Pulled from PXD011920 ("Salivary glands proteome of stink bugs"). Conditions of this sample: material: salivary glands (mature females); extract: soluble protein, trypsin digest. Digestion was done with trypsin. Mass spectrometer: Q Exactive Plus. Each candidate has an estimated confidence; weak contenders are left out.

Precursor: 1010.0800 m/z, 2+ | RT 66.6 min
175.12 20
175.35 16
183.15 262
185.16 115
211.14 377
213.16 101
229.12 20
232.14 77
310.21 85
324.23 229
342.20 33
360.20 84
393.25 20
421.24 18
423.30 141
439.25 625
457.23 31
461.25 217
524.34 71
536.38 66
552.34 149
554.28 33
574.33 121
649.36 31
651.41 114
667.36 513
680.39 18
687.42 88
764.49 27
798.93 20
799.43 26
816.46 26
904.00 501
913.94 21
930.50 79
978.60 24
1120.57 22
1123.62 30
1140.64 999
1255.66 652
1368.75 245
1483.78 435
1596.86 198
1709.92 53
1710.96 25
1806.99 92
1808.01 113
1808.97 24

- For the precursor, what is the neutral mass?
  First m/z − 1.00728, then × 2: 2018.145 Da.

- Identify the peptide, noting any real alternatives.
  - VIPLLDIDPINELLTQGR [99%]

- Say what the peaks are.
  1140.64 (y10), 1255.66 (y11), 439.25 (int PLLD), 667.36 (int PLLDID), 904.00 (y16++), 1483.78 (y13), 211.14 (int IP), 183.15 (int IP-CO), 1368.75 (y12), 324.23 (int IPL), 461.25 (y4), 1596.86 (y14), 552.34 (int PLLDI), 423.30 (b4), 574.33 (y5), 185.16 (a2), 651.41 (b6), 213.16 (b2), 1806.99 (y16), 687.42 (y6), 310.21 (b3), 360.20 (y3), 930.50 (y8), 232.14 (y2), 536.38 (b5), 342.20 (int LLD), 457.23 (int LDID), 1123.62 (y10-NH3), 764.49 (b7), 816.46 (y7), 799.43 (y7-NH3), 798.93 (y14++), 229.12 (int LD), 175.12 (y1), 680.39 (int PINELL)

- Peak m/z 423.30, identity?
  The ion at m/z 423.30 is b4, corresponding to the first 4 residues (VIPL), charge 1+.

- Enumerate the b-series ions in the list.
  b2, b3, b4, b5, b6 and b7.